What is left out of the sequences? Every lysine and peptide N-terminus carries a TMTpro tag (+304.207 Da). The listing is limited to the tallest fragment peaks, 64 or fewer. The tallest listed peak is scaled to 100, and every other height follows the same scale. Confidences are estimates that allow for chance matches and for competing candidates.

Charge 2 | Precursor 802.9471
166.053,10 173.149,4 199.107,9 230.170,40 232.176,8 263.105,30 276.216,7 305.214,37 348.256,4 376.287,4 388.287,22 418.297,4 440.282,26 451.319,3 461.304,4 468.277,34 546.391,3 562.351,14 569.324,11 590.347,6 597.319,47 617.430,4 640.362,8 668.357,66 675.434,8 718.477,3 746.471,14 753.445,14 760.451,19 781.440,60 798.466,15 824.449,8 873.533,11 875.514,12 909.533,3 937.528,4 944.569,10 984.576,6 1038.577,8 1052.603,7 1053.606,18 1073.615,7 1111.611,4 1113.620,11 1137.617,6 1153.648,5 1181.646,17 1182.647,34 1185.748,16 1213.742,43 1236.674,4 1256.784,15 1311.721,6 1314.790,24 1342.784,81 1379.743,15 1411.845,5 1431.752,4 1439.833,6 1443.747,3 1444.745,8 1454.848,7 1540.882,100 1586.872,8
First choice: YEALKEPM(+15.99)
Confidence: 0.98
Next best: none
PTMs: oxidation on M8 | Molecular formula: C60[13C]14H119N11[15N]4O21S | Calculated monoisotopic mass: 1603.8777 Da | Error: +1.2 ppm | Matched intensity: 60% | Cleavages seen: 7 of 7 | Neutral mass: 1603.880 Da | Termini: one end was not made by the enzyme | Order not fixed by the main ion series: none
Labelled peaks:
166.053,10(y_1) 173.149,4(?) 199.107,9(y_2-CH4SO) 230.170,40(?) 232.176,8(?) 263.105,30(y_2) 276.216,7(?) 305.214,37(tag ion) 348.256,4(?) 376.287,4(?) 388.287,22(?) 418.297,4(?) 440.282,26(a_1) 451.319,3(?) 461.304,4(?) 468.277,34(b_1) 546.391,3(int. LK) 562.351,14(int. KE) 569.324,11(a_2) 590.347,6(?) 597.319,47(b_2) 617.430,4(int. ALK) 640.362,8(a_3) 668.357,66(b_3) 675.434,8(int. LKE) 718.477,3(?) 746.471,14(int. EALK) 753.445,14(a_4) 760.451,19(y_4-CH4SO) 781.440,60(b_4) 798.466,15(?) 824.449,8(y_4) 873.533,11(y_5-CH4SO) 875.514,12(?) 909.533,3(?) 937.528,4(y_5) 944.569,10(y_6-CH4SO) 984.576,6(?) 1038.577,8(?) 1052.603,7(?) 1053.606,18(?) 1073.615,7(y_7-CH4SO) 1111.611,4(?) 1113.620,11(?) 1137.617,6(y_7) 1153.648,5(?) 1181.646,17(?) 1182.647,34(?) 1185.748,16(a_5) 1213.742,43(b_5) 1236.674,4(?) 1256.784,15(?) 1311.721,6(?) 1314.790,24(a_6) 1342.784,81(b_6) 1379.743,15(?) 1411.845,5(a_7) 1431.752,4(?) 1439.833,6(b_7) 1443.747,3(?) 1444.745,8(?) 1454.848,7(?) 1540.882,100(?) 1586.872,8(?)

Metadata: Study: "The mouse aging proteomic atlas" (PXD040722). organism=Mus musculus. The sample: strain: C57BL/6J; genotype: wild type; mixed in run: ages 6, 15, 24 and 30 months. Digestion was done with trypsin. These spectra were measured on Orbitrap Fusion Lumos.